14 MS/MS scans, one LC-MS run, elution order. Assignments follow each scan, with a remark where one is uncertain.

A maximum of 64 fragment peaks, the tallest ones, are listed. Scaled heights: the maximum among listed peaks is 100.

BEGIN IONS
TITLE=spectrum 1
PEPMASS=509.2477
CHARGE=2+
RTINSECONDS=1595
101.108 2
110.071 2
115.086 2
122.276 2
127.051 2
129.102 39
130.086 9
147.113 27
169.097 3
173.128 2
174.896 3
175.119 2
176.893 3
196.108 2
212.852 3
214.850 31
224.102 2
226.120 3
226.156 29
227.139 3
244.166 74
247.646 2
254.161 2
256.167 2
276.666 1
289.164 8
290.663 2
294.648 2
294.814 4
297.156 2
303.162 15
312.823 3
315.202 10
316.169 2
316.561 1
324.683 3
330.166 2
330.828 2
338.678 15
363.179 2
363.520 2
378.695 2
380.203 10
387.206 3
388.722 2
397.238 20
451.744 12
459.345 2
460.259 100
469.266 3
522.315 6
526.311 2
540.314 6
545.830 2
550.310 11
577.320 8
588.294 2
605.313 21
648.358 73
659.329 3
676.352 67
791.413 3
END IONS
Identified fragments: nothing assigned
Peptide: not identified
Precursor neutral mass: 1016.481 Da

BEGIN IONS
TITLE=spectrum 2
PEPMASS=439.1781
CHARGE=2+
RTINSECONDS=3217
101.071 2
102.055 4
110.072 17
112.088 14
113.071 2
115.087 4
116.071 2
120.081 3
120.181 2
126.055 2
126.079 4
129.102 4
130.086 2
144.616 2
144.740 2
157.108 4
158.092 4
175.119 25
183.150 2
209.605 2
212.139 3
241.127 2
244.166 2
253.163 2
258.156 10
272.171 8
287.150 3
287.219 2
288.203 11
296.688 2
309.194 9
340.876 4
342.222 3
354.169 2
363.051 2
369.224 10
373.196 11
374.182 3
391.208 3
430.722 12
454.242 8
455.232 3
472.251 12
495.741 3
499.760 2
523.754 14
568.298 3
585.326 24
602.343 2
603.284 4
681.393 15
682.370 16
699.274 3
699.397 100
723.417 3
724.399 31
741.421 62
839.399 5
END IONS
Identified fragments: nothing assigned
Peptide: none found
Precursor neutral mass: 876.342 Da

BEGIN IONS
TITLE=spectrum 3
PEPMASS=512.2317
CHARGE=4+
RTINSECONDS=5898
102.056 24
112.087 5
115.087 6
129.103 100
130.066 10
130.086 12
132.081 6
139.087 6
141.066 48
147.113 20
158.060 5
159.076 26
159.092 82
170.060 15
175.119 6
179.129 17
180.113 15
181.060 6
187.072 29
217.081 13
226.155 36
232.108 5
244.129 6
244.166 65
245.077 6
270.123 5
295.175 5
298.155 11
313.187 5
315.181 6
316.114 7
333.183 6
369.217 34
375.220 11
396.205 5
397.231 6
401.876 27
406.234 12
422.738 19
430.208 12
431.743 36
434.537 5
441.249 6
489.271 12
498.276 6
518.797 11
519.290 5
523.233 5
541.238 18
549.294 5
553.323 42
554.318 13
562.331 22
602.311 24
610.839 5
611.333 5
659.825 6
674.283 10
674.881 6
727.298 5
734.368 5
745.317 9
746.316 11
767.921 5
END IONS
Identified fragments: nothing assigned
Peptide: no confident match
Precursor neutral mass: 2044.898 Da

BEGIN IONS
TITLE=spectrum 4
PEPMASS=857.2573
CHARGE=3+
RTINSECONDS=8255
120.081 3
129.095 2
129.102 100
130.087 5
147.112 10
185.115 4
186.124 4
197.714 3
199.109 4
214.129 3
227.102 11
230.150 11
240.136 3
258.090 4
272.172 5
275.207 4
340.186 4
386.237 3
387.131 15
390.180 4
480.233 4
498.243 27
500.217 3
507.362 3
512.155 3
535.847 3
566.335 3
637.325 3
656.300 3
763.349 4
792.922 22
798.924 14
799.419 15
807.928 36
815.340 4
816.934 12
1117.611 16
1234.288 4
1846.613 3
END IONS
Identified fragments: nothing assigned
Peptide: no confident match
Precursor neutral mass: 2568.750 Da

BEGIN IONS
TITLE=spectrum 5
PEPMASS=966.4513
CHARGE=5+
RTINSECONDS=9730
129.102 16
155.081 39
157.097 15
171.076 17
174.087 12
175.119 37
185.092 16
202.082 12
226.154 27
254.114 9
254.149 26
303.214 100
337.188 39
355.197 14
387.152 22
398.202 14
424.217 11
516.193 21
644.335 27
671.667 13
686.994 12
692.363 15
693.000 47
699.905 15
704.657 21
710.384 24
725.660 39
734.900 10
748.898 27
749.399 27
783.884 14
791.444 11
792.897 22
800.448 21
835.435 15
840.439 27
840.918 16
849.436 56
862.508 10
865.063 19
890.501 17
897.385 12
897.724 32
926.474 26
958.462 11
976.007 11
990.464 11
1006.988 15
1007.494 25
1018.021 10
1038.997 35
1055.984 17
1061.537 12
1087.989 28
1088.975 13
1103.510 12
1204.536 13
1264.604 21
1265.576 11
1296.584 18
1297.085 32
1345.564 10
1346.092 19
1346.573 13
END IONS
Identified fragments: nothing assigned
Peptide: unknown
Precursor neutral mass: 4827.220 Da

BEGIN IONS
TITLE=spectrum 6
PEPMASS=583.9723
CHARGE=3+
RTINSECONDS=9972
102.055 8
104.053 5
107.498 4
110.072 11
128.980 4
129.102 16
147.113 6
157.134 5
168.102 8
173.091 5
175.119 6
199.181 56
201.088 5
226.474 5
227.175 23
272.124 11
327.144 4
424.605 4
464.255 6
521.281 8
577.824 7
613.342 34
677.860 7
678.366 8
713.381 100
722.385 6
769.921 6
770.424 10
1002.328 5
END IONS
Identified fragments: nothing assigned
Peptide: not identified
Precursor neutral mass: 1748.895 Da

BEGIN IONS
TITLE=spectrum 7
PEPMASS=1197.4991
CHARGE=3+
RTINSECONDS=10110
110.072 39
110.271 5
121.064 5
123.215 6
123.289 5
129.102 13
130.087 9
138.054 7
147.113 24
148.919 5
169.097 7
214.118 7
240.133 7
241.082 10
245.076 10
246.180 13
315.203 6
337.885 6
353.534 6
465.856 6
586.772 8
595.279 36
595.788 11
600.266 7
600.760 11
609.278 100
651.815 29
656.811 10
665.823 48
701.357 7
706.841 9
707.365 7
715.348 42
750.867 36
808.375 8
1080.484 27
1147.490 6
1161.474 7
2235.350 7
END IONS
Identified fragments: nothing assigned
Peptide: unassigned
Precursor neutral mass: 3589.475 Da

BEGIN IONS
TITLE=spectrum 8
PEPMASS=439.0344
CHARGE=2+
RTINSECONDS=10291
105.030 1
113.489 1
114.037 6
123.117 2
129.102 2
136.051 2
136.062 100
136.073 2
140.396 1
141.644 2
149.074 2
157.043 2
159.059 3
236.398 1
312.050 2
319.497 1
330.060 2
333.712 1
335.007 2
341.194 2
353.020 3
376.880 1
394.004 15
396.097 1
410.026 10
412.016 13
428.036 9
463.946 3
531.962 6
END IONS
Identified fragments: nothing assigned
Peptide: no peptide assigned
Precursor neutral mass: 876.054 Da

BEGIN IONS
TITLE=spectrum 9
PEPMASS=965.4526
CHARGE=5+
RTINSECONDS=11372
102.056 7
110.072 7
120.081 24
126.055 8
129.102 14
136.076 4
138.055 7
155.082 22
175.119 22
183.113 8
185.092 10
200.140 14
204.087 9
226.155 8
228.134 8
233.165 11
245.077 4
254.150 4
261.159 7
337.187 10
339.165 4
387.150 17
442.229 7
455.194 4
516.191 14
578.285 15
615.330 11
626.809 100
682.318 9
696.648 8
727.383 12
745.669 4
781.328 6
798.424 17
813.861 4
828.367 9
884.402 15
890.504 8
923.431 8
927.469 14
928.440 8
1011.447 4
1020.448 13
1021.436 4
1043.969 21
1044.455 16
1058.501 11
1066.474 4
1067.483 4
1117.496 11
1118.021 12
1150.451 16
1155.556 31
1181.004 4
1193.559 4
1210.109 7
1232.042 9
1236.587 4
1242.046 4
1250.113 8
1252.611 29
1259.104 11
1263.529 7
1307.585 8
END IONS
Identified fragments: nothing assigned
Peptide: unidentified
Precursor neutral mass: 4822.227 Da

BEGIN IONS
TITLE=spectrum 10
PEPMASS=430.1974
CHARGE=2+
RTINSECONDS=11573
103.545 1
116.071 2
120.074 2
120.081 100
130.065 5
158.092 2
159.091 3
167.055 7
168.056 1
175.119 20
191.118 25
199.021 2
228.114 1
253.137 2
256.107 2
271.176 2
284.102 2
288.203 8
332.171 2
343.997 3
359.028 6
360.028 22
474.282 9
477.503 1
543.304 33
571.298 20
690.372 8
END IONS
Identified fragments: nothing assigned
Peptide: no reliable match
Precursor neutral mass: 858.380 Da

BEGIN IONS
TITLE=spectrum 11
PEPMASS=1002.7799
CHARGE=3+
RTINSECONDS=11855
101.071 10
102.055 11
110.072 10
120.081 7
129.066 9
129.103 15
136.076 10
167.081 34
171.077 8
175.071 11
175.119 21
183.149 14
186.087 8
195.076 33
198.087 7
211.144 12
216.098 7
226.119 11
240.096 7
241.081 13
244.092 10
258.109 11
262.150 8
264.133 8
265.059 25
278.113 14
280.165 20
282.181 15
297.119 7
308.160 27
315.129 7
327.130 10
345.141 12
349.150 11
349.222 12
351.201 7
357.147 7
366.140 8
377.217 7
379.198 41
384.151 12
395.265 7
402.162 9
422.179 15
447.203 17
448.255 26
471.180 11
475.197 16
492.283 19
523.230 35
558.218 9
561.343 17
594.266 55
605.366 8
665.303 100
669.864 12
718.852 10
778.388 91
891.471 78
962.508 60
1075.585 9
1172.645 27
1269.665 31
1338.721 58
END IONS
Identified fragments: nothing assigned
Peptide: unassigned
Precursor neutral mass: 3005.318 Da

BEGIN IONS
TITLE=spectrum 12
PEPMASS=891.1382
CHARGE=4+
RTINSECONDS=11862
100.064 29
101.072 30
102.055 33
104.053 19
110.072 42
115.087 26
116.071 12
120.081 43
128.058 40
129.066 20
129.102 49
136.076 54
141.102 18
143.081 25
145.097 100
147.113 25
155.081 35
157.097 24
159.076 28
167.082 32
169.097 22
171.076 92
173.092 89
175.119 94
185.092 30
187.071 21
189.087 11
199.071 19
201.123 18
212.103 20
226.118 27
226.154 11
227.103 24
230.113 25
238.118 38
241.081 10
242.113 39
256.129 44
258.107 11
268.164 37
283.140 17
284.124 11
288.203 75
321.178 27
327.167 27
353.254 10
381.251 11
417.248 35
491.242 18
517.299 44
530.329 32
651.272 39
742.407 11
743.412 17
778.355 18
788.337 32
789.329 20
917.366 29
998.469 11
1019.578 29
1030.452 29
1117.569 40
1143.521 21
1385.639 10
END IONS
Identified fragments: nothing assigned
Peptide: none found
Precursor neutral mass: 3560.524 Da

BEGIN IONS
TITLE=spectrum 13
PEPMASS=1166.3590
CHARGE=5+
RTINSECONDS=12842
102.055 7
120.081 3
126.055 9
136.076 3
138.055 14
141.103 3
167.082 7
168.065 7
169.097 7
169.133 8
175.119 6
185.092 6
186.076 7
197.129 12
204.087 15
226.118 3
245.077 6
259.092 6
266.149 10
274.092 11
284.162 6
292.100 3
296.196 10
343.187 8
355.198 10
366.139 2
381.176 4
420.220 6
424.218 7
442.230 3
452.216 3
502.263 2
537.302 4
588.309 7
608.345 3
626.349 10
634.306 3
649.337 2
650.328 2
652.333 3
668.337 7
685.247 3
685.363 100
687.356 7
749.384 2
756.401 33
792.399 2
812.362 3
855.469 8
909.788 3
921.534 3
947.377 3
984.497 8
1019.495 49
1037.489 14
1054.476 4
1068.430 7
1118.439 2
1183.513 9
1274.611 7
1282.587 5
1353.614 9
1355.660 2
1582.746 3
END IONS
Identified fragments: nothing assigned
Peptide: unidentified
Precursor neutral mass: 5826.759 Da

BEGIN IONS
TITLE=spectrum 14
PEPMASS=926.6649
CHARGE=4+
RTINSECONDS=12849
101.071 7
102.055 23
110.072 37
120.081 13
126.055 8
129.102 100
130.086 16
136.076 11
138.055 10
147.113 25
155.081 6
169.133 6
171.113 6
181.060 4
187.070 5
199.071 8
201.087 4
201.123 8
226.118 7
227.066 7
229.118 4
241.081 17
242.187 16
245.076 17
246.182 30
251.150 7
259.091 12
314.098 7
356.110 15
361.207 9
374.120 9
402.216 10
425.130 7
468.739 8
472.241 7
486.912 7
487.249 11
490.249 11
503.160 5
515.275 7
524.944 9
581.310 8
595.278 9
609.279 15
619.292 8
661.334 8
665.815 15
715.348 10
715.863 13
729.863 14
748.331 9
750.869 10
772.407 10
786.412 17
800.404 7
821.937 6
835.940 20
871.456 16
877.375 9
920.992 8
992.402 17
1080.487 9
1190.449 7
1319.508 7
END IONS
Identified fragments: nothing assigned
Peptide: unidentified
Precursor neutral mass: 3702.630 Da

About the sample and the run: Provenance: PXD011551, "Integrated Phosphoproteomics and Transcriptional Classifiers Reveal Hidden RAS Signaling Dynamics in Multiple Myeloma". Sample from Homo sapiens. Cells lysed in guanidine HCl, trypsin digested, desalted on C18, phosphopeptides enriched by Fe3+-IMAC; nanoLC 3.5 h gradient on C18, Q Exactive Plus, data-dependent HCD, label-free. Experimental condition: health: multiple myeloma; strain: MM.1S; extract: phosphopeptide enrichment (Fe3+-IMAC). Proteolysis: trypsin. The fragmentation method was HCD, and the measurements were made on Q Exactive Plus.